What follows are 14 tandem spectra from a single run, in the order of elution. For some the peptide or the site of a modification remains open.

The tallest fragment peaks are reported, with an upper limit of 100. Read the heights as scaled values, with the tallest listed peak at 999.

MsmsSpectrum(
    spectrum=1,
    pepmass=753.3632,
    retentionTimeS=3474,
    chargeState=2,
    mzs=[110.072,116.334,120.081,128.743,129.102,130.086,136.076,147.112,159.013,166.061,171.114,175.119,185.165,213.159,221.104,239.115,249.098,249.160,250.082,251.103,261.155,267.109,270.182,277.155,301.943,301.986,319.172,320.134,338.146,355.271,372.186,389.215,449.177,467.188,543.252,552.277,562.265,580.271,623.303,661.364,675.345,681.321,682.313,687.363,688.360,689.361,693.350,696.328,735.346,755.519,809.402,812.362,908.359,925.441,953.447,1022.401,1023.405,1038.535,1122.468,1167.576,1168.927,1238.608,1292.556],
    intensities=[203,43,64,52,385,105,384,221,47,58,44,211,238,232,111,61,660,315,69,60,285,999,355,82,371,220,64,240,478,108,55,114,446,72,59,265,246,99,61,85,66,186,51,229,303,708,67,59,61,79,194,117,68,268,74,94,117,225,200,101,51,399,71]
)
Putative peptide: EHAELLMEYQNK at M+1
Reliability: 99%
Other contenders: none in contention
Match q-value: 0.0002
Peak identities: [(267.109, "b2"), (249.098, "b2-H2O"), (338.146, "b3"), (449.177, "b4-H2O"), (1238.608, "y10"), (129.102, "y1-H2O"), (136.076, "imm(Y)"), (261.155, "y2"), (925.441, "y7"), (552.277, "y4"), (562.265, "b5-H2O"), (320.134, "b3-H2O"), (1038.535, "y8"), (147.112, "y1"), (110.072, "imm(H)"), (681.321, "y5"), (812.362, "y6"), (389.215, "y3"), (130.086, "y1-NH3"), (1167.576, "y9"), (580.271, "b5"), (953.447, "b8"), (467.188, "b4"), (693.350, "b6"), (675.345, "b6-H2O"), (239.115, "a2"), (372.186, "y3-NH3")]

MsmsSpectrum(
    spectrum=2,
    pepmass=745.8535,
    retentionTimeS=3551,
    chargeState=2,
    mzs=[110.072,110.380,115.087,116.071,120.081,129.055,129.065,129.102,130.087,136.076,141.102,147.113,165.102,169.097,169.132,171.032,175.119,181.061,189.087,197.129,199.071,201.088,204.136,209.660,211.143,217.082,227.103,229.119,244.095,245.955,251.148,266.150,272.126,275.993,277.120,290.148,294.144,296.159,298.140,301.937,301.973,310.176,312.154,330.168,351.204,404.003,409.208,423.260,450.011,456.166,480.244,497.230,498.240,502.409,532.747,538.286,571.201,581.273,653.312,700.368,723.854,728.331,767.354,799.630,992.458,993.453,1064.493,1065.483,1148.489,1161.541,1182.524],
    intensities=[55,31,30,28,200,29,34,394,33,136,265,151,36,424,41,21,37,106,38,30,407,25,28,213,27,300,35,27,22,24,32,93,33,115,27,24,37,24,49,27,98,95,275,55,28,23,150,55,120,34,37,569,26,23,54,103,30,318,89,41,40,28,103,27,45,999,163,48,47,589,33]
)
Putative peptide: ESLPAPDNN(deam)ELYK
Reliability: 50%
Other contenders: ESLPAPDN(deam)NELYK 45%
Peak identities for the leading candidate: [(993.453, "y8"), (1161.541, "y10"), (497.230, "y8++"), (169.097, "internal PA"), (199.071, "b2-H2O"), (129.102, "y1-H2O"), (581.273, "y10++"), (217.082, "b2"), (312.154, "b3-H2O"), (141.102, "internal PA-CO"), (1064.493, "y9"), (147.113, "y1"), (409.208, "b4-H2O"), (136.076, "imm(Y)"), (310.176, "y2"), (266.150, "internal PAP"), (423.260, "y3"), (330.168, "b3"), (532.747, "y9++"), (189.087, "a2"), (480.244, "b5-H2O"), (130.087, "y1-NH3"), (571.201, "internal PDNN(deam)E"), (211.143, "internal LP")]

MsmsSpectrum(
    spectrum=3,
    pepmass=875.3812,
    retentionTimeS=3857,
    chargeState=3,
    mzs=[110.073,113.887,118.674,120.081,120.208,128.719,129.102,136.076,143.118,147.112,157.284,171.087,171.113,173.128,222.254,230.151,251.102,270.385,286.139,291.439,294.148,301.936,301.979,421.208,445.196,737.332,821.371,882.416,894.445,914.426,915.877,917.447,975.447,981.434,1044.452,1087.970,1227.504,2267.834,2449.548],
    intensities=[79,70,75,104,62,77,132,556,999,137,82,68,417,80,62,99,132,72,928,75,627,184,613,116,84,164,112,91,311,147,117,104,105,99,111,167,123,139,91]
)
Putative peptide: GLDYSEMSVAYRPSHADATYDM(ox)K at M+1
Reliability: 90%
Other contenders: none in contention
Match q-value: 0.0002
Peak identities: [(143.118, "a2"), (286.139, "b3"), (294.148, "y2"), (136.076, "imm(Y)"), (171.113, "b2"), (1087.970, "y19++"), (914.426, "y16++"), (147.112, "y1"), (129.102, "y1-H2O"), (251.102, "internal YS"), (421.208, "internal SVAY"), (821.371, "y14++"), (1044.452, "y18++"), (230.151, "y2-CH4SO"), (882.416, "y16-CH4SO++"), (110.073, "imm(H)")]

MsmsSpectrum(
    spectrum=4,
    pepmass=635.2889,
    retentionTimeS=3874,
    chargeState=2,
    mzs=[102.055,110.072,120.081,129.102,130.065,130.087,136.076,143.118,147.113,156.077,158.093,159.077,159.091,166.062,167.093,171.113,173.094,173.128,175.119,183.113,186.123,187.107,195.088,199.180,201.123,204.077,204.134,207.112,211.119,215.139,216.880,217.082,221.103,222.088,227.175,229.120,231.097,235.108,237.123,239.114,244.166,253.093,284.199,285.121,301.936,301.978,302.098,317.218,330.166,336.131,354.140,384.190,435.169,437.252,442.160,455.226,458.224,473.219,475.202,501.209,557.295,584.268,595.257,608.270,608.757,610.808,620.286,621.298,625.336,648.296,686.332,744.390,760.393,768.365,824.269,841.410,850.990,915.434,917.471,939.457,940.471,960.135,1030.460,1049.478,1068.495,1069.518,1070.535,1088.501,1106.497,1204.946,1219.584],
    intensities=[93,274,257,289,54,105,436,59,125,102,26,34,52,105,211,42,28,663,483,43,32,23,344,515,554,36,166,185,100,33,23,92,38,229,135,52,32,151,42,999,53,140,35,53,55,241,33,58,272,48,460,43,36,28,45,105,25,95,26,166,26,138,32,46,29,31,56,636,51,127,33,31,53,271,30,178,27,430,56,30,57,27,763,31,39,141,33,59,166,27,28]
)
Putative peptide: THDFFPYADR at M+1
Reliability: 99%
Other contenders: none in contention
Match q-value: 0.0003
Peak identities: [(239.114, "b2"), (1030.460, "y8"), (621.298, "y5"), (175.119, "y1"), (354.140, "b3"), (136.076, "imm(Y)"), (915.434, "y7"), (110.072, "imm(H)"), (768.365, "y6"), (120.081, "imm(F)"), (207.112, "internal YA-CO"), (501.209, "b4"), (235.108, "internal YA"), (253.093, "internal HD"), (584.268, "y9++"), (211.119, "a2"), (336.131, "b3-H2O"), (221.103, "b2-H2O"), (158.093, "y1-NH3"), (458.224, "y7++")]

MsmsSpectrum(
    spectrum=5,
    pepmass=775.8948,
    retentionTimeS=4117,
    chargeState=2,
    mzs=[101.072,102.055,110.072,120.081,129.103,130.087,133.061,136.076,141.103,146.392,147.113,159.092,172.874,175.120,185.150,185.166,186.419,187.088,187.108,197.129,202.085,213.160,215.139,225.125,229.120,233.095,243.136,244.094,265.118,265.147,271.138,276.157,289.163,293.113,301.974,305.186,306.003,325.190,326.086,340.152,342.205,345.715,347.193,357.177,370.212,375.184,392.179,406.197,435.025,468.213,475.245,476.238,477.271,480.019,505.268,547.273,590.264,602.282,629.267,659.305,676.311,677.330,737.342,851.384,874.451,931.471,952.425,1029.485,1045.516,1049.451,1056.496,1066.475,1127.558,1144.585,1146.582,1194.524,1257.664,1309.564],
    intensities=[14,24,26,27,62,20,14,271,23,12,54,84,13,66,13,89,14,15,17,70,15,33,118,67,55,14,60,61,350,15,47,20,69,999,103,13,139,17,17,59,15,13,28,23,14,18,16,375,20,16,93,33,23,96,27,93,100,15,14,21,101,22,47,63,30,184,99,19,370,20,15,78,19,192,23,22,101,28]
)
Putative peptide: YEIVNGVVEAEAEK at M+1
Reliability: 99%
Other contenders: none in contention
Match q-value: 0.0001
Peak identities: [(293.113, "b2"), (406.197, "b3"), (1045.516, "y10"), (265.118, "a2"), (136.076, "imm(Y)"), (1144.585, "y11"), (931.471, "y9"), (215.139, "internal EI-CO"), (676.311, "y6"), (1257.664, "y12"), (547.273, "y5"), (185.166, "internal IV-CO"), (225.125, "internal EI-H2O"), (129.103, "y1-H2O"), (243.136, "internal EI"), (229.120, "internal VE"), (147.113, "y1"), (271.138, "internal VNG"), (213.160, "internal IV"), (476.238, "y4"), (874.451, "b8"), (347.193, "y3"), (505.268, "b4"), (102.055, "imm(E)"), (477.271, "a4"), (659.305, "b6-NH3"), (130.087, "y1-NH3"), (276.157, "y2"), (1127.558, "y11-NH3"), (602.282, "b5-NH3"), (342.205, "internal EIV")]

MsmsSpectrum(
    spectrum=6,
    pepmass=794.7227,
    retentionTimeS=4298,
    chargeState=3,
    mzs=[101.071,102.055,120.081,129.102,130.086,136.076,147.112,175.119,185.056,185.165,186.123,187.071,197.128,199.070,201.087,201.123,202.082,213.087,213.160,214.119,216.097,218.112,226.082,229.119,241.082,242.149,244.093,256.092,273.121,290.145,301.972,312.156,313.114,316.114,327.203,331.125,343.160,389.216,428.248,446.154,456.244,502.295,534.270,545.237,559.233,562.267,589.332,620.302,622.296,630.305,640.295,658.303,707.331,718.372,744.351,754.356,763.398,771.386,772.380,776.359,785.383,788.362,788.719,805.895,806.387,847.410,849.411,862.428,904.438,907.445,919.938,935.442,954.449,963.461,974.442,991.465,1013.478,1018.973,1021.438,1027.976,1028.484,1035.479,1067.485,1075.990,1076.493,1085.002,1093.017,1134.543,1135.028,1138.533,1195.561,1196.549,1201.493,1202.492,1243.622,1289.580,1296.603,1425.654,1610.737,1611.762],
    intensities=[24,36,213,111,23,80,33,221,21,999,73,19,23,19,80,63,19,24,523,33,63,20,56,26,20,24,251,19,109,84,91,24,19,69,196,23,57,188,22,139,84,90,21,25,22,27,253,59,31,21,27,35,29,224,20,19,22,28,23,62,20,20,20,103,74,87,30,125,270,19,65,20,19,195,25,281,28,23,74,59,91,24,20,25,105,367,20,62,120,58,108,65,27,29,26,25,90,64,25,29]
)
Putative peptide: IVNESDIGKETGFSGEESIVDR at M+1
Reliability: 99%
Other contenders: none in contention
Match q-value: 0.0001
Peak identities: [(185.165, "a2"), (213.160, "b2"), (1085.002, "y20++"), (991.465, "y9"), (904.438, "y8"), (589.332, "y5"), (244.093, "internal NE"), (718.372, "y6"), (175.119, "y1"), (120.081, "imm(F)"), (327.203, "b3"), (963.461, "y18++"), (389.216, "y3"), (446.154, "internal NESD"), (862.428, "y16++"), (273.121, "y2-NH3"), (1195.561, "y11"), (1076.493, "y20-NH3++"), (805.895, "y15++"), (1028.484, "y19++ M+1"), (502.295, "y4"), (1296.603, "y12"), (847.410, "y7"), (290.145, "y2"), (456.244, "b4"), (186.123, "internal GK"), (316.114, "internal GEE"), (919.938, "y17++"), (1425.654, "y13"), (201.123, "internal SI"), (216.097, "internal NE-CO"), (1134.543, "y21++"), (1027.976, "y19++"), (1138.533, "y10"), (343.160, "internal VNE"), (226.082, "internal NE-H2O"), (102.055, "imm(E)"), (658.303, "b6"), (214.119, "internal VN"), (771.386, "b7"), (640.295, "b6-H2O"), (229.119, "internal DI"), (1243.622, "b12"), (974.442, "y9-NH3"), (1075.990, "y20-H2O++"), (331.125, "internal NES"), (1018.973, "y19-H2O++"), (428.248, "a4"), (630.305, "a6"), (534.270, "b10-H2O++"), (788.719, "precursor-NH3+++"), (313.114, "internal NES-H2O"), (187.071, "internal GE"), (954.449, "y18-H2O++"), (754.356, "b7-NH3")]

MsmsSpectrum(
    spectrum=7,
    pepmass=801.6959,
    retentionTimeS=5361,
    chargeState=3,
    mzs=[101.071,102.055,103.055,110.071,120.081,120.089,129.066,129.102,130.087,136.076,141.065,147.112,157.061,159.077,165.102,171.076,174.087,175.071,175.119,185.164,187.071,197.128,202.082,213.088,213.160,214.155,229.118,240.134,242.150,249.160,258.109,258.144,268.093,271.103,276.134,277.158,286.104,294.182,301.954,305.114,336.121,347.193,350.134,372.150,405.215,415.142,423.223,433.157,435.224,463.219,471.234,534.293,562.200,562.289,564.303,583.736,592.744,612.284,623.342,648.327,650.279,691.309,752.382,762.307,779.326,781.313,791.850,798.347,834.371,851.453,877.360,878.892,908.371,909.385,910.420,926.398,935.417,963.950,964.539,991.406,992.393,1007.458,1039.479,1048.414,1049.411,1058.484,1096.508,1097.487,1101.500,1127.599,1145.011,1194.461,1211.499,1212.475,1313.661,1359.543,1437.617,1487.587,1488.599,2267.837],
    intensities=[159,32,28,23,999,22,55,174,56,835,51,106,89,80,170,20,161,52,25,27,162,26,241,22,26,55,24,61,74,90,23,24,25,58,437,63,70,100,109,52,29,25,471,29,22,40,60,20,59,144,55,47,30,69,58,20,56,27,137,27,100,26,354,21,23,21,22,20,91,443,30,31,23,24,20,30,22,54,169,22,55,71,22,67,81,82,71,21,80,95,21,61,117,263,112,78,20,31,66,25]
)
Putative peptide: NSSTSGLNFFHN(deam)GEFESSLAEK
Reliability: 40%
Other contenders: NSSTSGLN(deam)FFHNGEFESSLAEK 40%
Peak identities for the leading candidate: [(120.081, "imm(F)"), (202.082, "b2"), (129.102, "y1-H2O"), (174.087, "a2"), (147.112, "y1"), (1101.500, "y20++"), (1096.508, "y10"), (1007.458, "y18++"), (271.103, "b3-H2O"), (130.087, "y1-NH3"), (963.950, "y17++"), (102.055, "imm(E)"), (878.892, "y15++"), (372.150, "b4-H2O"), (347.193, "y3"), (258.144, "y2-H2O"), (110.071, "imm(H)"), (1039.479, "y9"), (1145.011, "y21++")]

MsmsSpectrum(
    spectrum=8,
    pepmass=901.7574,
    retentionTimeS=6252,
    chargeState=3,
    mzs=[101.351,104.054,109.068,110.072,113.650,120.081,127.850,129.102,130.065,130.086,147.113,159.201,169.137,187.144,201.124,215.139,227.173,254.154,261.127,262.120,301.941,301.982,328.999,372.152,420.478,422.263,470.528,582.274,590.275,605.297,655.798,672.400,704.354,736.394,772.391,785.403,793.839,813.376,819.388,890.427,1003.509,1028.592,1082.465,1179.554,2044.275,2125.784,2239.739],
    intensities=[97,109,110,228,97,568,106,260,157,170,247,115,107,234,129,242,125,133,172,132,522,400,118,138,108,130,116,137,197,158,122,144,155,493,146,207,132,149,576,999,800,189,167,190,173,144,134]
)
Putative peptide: LGLHVSEPC(cam)ADMEM(ox)IIADVNEQSK at M+1
Reliability: 85%
Other contenders: LGLHVSEPC(cam)ADM(ox)EMIIADVNEQSK at M+1 5%
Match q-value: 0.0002
Peak identities for the leading candidate: [(890.427, "y8"), (1003.509, "y9"), (819.388, "y7"), (736.394, "b7"), (129.102, "y1-H2O"), (147.113, "y1"), (110.072, "imm(H)"), (590.275, "b11++"), (1179.554, "b11"), (261.127, "internal M(ox)I"), (130.086, "y1-NH3"), (605.297, "y5"), (704.354, "y6"), (372.152, "internal NEQ"), (793.839, "b14++"), (655.798, "b12++"), (104.054, "imm(M)")]

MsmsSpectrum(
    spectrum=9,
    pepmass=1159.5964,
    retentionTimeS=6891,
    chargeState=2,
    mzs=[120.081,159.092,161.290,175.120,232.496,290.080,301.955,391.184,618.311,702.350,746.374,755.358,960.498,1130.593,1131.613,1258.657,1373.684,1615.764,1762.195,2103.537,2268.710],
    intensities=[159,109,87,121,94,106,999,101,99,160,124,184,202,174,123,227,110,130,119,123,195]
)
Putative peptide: EC(cam)VSLLLEN(deam)GAAVTLQNLDEK at M+1
Reliability: 55%
Other contenders: EC(cam)VSLLLENGAAVTLQNLDEK at M+2 35%
Peak identities for the leading candidate: [(1258.657, "y12"), (960.498, "y8"), (1130.593, "y10"), (702.350, "b6"), (746.374, "y6"), (1373.684, "y13"), (290.080, "b2"), (391.184, "y3"), (618.311, "y5")]

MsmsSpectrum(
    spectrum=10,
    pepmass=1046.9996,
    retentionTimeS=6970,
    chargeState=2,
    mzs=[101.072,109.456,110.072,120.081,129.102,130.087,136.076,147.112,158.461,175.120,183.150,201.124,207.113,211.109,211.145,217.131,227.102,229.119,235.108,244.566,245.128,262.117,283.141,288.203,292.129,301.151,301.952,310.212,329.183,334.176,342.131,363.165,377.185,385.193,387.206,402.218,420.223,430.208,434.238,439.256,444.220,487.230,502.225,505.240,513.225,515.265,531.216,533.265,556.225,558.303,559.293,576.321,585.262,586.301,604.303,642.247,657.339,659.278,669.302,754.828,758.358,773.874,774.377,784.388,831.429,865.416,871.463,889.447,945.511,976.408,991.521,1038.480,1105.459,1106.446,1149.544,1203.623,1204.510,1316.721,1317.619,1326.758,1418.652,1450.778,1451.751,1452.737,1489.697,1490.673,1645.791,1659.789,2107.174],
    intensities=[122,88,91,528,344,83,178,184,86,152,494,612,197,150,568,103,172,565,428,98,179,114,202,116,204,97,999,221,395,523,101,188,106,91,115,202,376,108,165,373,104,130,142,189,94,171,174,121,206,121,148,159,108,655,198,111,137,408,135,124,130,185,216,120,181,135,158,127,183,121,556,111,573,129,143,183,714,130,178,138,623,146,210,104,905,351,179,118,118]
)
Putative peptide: AATGFGVATLVEW(diox)VQNHSSS
Reliability: 85%
Other contenders: none in contention
Mass error: -0.7 ppm
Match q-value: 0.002
Peak identities: [(1489.697, "y13"), (1204.510, "y10"), (586.301, "b7-H2O"), (1418.652, "y12"), (1105.459, "y9"), (120.081, "imm(F)"), (659.278, "y6"), (329.183, "internal GVAT"), (283.141, "b4-H2O"), (604.303, "b7"), (505.240, "b6"), (363.165, "internal TGFG"), (1645.791, "y15"), (1317.619, "y11"), (531.216, "y5"), (871.463, "b10-H2O"), (657.339, "b8-H2O"), (487.230, "b6-H2O"), (758.358, "y7"), (101.072, "imm(Q)"), (976.408, "y8"), (1659.789, "b16-NH3"), (262.117, "internal GFG"), (642.247, "y6-NH3"), (1038.480, "precursor-NH3++"), (430.208, "b5-H2O"), (377.185, "internal ATGF"), (301.151, "b4"), (110.072, "imm(H)")]

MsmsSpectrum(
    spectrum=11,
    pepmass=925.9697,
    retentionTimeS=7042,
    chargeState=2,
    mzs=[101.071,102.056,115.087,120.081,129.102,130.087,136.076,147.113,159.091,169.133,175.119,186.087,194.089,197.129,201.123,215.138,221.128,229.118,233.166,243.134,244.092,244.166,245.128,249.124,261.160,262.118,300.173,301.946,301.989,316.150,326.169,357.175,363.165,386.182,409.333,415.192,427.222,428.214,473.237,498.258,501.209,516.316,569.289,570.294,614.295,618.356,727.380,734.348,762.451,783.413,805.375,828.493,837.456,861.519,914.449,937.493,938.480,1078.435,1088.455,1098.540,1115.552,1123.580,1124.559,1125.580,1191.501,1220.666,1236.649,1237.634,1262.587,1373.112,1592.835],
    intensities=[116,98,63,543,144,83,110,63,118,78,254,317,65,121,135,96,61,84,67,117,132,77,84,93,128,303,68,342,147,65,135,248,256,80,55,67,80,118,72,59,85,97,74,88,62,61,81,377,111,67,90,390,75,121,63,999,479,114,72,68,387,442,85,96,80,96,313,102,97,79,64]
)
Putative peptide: WAQDILWPNGVFFTR at M+1
Reliability: 99%
Other contenders: none in contention
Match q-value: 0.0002
Peak identities: [(937.493, "y8"), (120.081, "imm(F)"), (1123.580, "y9"), (1236.649, "y10"), (175.119, "y1"), (357.175, "internal QDI"), (159.091, "imm(W)"), (428.214, "internal AQDI"), (101.071, "imm(Q)"), (570.294, "y4"), (1124.559, "b9"), (501.209, "b4"), (727.380, "b6"), (386.182, "b3"), (1592.835, "y13"), (614.295, "b5")]

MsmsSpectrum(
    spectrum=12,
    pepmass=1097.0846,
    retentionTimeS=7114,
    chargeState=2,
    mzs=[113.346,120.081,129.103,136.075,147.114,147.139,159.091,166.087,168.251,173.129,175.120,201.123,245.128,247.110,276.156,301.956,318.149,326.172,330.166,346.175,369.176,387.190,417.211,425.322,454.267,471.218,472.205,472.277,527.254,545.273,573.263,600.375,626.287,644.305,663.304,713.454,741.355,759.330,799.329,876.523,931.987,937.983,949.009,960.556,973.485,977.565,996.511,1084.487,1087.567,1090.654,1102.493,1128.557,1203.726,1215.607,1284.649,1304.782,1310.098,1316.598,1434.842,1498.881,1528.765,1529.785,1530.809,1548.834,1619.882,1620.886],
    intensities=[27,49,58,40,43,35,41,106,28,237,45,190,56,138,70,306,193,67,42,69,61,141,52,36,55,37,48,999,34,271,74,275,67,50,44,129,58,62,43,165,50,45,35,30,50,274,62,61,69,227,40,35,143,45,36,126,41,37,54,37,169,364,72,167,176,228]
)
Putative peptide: SLEGWADETLLTYLKPVEK at M+1
Reliability: 99%
Other contenders: none in contention
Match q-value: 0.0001
Peak identities: [(472.277, "y4"), (600.375, "y5"), (977.565, "y8"), (545.273, "a5"), (173.129, "a2"), (1620.886, "y14 M+1"), (1090.654, "y9"), (201.123, "b2"), (1619.882, "y14"), (1548.834, "y13"), (876.523, "y7"), (1203.726, "y10"), (387.190, "b4"), (713.454, "y6"), (1304.782, "y11"), (573.263, "b5"), (276.156, "y2"), (1087.567, "precursor-H2O++"), (326.172, "internal PVE"), (626.287, "b6-H2O"), (759.330, "b7"), (996.511, "y17++"), (1084.487, "b10-H2O"), (369.176, "b4-H2O"), (129.103, "y1-H2O"), (454.267, "y4-H2O"), (931.987, "y16++"), (644.305, "b6"), (1215.607, "b11"), (147.114, "y1"), (330.166, "b3"), (159.091, "imm(W)"), (136.075, "imm(Y)"), (1102.493, "b10"), (960.556, "y8-NH3")]

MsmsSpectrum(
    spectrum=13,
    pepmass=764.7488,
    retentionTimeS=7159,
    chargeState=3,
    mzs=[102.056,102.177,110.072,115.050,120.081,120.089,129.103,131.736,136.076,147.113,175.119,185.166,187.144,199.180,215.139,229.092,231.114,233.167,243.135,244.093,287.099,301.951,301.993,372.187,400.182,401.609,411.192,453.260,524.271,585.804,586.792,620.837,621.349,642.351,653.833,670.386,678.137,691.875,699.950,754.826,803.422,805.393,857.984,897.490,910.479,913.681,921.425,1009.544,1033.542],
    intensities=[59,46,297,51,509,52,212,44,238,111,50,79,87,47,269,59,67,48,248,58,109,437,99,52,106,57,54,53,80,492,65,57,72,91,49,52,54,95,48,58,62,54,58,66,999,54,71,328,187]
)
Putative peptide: (carb)-AGDLVHQIGVHIVPIFTNYR
Reliability: 30%
Other contenders: none in contention
Peak identities: [(910.479, "y7"), (120.081, "imm(F)"), (585.804, "b11++"), (1009.544, "y8"), (110.072, "imm(H)"), (136.076, "imm(Y)"), (1033.542, "b10"), (287.099, "b3"), (400.182, "b4"), (691.875, "b13++"), (642.351, "b12++"), (621.349, "y10-H2O++"), (897.490, "y15++"), (372.187, "a4"), (115.050, "b1"), (175.119, "y1")]

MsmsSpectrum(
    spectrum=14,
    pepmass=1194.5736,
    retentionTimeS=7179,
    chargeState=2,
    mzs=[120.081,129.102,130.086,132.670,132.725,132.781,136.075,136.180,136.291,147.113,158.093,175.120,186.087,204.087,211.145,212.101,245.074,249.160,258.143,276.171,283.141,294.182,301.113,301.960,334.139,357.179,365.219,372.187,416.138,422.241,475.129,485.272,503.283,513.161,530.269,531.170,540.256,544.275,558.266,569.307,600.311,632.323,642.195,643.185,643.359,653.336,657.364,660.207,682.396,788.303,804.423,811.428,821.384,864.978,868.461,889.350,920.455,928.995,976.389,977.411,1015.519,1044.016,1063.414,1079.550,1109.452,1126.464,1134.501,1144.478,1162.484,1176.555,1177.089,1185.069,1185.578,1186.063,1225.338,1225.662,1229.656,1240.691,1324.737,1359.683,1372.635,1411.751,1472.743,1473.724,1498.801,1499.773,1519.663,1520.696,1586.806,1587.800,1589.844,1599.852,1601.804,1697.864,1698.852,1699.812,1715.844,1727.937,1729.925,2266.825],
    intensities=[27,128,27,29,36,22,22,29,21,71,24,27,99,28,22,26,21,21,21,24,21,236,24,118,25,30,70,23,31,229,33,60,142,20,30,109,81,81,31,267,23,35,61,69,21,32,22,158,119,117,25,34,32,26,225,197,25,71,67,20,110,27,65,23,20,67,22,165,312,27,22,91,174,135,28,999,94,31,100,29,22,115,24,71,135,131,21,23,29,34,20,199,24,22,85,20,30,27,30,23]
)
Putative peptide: NADDDEKTSSVPLFGEIFGAFK at M+1
Reliability: 99%
Other contenders: none in contention
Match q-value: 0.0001
Protein match: Sucrose transport protein SUC1 (SUC1, Q39232)
Peak identities: [(1225.662, "y11"), (1162.484, "b11"), (569.307, "y5"), (294.182, "y2"), (422.241, "y4"), (868.461, "y8"), (1599.852, "y15"), (889.350, "b8"), (1185.578, "precursor-NH3++"), (1144.478, "b11-H2O"), (660.207, "b6"), (1498.801, "y14"), (129.102, "y1-H2O"), (682.396, "y6"), (788.303, "b7"), (1411.751, "y13"), (1015.519, "y9"), (531.170, "b5"), (1324.737, "y12"), (186.087, "b2"), (1185.069, "precursor-H2O++"), (544.275, "internal PLFGE"), (147.113, "y1"), (928.995, "y17++"), (365.219, "y3"), (643.185, "b6-NH3"), (976.389, "b9"), (1063.414, "b10"), (642.195, "b6-H2O"), (811.428, "y7"), (475.129, "internal DDDE"), (416.138, "b4"), (130.086, "y1-NH3"), (1044.016, "y19++"), (1727.937, "y16"), (120.081, "imm(F)"), (334.139, "internal FGE"), (301.113, "b3"), (276.171, "y2-H2O"), (158.093, "a2"), (657.364, "internal PLFGEI"), (211.145, "internal PL"), (1372.635, "b13"), (258.143, "internal EK"), (1519.663, "b14"), (513.161, "b5-H2O")]

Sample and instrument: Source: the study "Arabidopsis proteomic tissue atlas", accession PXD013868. This one is from Arabidopsis thaliana. Atlas of the proteome and phosphoproteome of 30 tissues of Arabidopsis thaliana Col-0, with protein complex profiling by size-exclusion chromatography in leaf, flower and root, and a seed protein chase experiment with cycloheximide or MG132 over 8 to 24 h. Each sample was deeply fractionated offline, so runs are fractions of samples. Experimental condition: strain: Columbia-0; genotype: wild type. Enzyme: trypsin. Spectra were recorded on Q Exactive HF using HCD fragmentation.